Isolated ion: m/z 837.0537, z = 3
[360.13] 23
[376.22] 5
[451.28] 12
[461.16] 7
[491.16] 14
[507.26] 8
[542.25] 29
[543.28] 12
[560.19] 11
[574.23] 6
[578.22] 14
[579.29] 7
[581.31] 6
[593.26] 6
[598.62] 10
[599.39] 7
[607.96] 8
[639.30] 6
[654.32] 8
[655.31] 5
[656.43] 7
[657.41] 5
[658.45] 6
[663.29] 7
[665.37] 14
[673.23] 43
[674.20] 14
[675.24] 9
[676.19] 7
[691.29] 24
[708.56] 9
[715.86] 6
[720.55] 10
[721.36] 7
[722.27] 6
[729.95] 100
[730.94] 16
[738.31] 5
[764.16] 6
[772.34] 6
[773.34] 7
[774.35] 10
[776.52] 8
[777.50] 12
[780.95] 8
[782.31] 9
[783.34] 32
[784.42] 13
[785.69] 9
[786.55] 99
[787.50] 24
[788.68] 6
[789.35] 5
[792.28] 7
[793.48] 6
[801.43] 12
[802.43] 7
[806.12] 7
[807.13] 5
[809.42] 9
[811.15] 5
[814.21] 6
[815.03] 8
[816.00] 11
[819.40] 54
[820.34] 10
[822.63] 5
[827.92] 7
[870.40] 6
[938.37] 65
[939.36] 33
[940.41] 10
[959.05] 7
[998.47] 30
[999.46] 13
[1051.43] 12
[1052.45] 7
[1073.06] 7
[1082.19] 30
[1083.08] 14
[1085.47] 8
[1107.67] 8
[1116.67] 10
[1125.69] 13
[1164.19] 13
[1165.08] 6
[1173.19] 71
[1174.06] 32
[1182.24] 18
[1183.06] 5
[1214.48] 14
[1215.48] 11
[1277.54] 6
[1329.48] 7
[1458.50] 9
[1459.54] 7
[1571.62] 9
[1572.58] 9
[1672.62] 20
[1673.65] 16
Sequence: [TMTpro]-AMFESQSEDELTPFDMSIQ
Confidence: 99%
Close rivals: none
Mods: a TMTpro tag on the N-terminus
Matched intensity: 52%
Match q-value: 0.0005
Protein match: X-ray repair cross-complementing protein 6 (XRCC6, P12956)
Location: 47-65
Taxon: Homo sapiens
Observed mass: 2508.139 Da
Specificity: one end was not made by the enzyme
Ions assigned: 376.22 is b1, 461.16 is y4-17, 507.26 is b2, 593.26 is y5, 654.32 is b3, 656.43 is b9-18^2+, 665.37 is b9^2+, 729.95 is b10^2+, 777.50 is b11-18^2+, 783.34 is b4, 784.42 is b4 M+1, 786.55 is b11^2+, 827.92 is b12-18^2+, 870.40 is b5, 938.37 is y8, 939.36 is y8 M+1, 959.05 is b14^2+, 998.47 is b6, 999.46 is b6 M+1, 1051.43 is y9, 1052.45 is y9 M+1, 1073.06 is b16-18^2+, 1082.19 is b16^2+, 1085.47 is b7, 1116.67 is b17-18^2+, 1125.69 is b17^2+, 1173.19 is b18-18^2+, 1182.24 is b18^2+, 1214.48 is b8, 1215.48 is b8 M+1, 1277.54 is y11-18, 1329.48 is b9, 1458.50 is b10, 1459.54 is b10 M+1, 1571.62 is b11, 1572.58 is b11 M+1, 1672.62 is b12, 1673.65 is b12 M+1

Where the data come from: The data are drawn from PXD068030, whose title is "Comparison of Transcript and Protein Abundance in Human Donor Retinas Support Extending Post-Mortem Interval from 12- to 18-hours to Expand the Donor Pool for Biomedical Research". Derived from Homo sapiens. The sample: material: retina (macular punch inferior to fovea); mixed in multiplex: post-mortem interval 12 h and 18 h, 7 donors; fraction: high pH fraction 21% acetonitrile. The digestion used trypsin. Spectra from Orbitrap Eclipse, fragmentation method CID. Fragment tolerance: 0.5 m/z.